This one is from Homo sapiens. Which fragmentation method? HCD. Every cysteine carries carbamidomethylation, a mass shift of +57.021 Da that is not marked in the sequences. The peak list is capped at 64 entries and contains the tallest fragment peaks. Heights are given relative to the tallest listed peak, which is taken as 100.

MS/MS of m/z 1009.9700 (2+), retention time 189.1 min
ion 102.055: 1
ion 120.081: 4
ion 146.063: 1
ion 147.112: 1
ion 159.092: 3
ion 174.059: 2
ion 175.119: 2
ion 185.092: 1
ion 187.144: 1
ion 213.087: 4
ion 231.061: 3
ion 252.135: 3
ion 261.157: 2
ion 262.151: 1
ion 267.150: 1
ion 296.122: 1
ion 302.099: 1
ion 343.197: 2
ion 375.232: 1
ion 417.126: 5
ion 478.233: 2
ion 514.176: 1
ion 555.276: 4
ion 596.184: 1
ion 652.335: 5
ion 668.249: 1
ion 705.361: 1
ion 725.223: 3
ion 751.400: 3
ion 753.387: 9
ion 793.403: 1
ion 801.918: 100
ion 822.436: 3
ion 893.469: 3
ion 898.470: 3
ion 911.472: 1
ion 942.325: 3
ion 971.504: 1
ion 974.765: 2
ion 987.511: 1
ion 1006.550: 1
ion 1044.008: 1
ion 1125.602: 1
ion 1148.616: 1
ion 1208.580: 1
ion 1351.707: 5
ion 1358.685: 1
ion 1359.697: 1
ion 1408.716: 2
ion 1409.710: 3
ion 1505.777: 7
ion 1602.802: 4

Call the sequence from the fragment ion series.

Precursor m/z 1009.9700, charge 2+, neutral mass 2017.925 Da.

y ladder from the C-terminus, baseline water + proton = 19.018:
y1 175.119: +156.101 = R
y2 262.151: +87.032 = S
y3 375.232: +113.081 = L/I
y5 652.335: +277.103 = perhaps N + Y (order unknown)
y6 751.400: +99.065 = V
y7 898.470: +147.070 = F
y9 1125.602: +227.132 = perhaps A + R, or L/I + N, or Q + V (order unknown)
y11 1351.707: +226.105 = perhaps E + P (order unknown)
y12 1408.716: +57.009 = G
y13 1505.777: +97.061 = P
From the final y ion to the whole peptide (MH+): 513.16 = a stretch that the mass alone does not identify

b fragments, read from the N-terminus, starting with one proton (1.007):
b2 231.061: +230.054 = tentatively D + D
b3 302.099: +71.038 = A
b4 417.126: +115.027 = D
b5 514.176: +97.050 = P
b7 668.249: +154.073 = perhaps G + P (order unknown)

That gives [gap 230.054]ADPPG[gap 226.105][gap 227.132]FV[gap 277.103]LSR; these steps do not settle the rest. L = Leu or Ile.

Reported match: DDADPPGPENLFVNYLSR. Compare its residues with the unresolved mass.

230.054: DD, 230.054 by calculation
226.105: PE, 226.095 by calculation
227.132: NL, 227.127 by calculation
277.103: NY, 277.106 by calculation
Total: 2017.938 Da calculated, 2017.925 Da from the precursor.

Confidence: 90%
Ion assignments:
* 102.055 = imm(E)
* 120.081 = imm(F)
* 175.119 = y_1
* 185.092 = int. DP-CO
* 213.087 = int. DP
* 231.061 = b_2
* 252.135 = int. PPG
* 261.157 = int. LF
* 262.151 = y_2
* 302.099 = b_3
* 375.232 = y_3
* 417.126 = b_4
* 514.176 = b_5
* 652.335 = y_5
* 668.249 = b_7
* 751.400 = y_6
* 753.387 = y_13++
* 793.403 = y_14-NH3++
* 801.918 = y_14++
* 898.470 = y_7
* 1125.602 = y_9
* 1351.707 = y_11
* 1408.716 = y_12
* 1409.710 = y_12 isotope
* 1505.777 = y_13
* 1602.802 = y_14